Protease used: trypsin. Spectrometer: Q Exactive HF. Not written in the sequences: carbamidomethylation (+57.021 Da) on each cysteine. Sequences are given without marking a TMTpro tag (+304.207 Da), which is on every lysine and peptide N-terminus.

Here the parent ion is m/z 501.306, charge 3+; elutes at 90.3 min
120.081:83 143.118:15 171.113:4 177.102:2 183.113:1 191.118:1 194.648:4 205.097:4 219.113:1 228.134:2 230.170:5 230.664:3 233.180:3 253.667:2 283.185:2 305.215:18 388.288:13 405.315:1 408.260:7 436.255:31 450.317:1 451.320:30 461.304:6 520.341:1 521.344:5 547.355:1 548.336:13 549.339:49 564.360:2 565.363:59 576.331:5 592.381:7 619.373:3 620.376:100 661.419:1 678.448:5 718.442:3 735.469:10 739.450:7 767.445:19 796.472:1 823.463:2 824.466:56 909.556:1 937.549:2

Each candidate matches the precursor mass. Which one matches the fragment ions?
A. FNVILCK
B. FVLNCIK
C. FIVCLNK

C, sequence FIVCLNK.

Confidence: 95%
Fragment annotation:
y1: 451.320
y2++: 283.185
y3: 678.448
b2: 565.363
b4: 824.466
b5: 937.549
y2-NH3: 548.336
y3-NH3: 661.419
b2-H2O: 547.355
a4: 796.472
a5: 909.556
internal LN: 228.134
immonium F: 120.081
cleaved tag: 305.215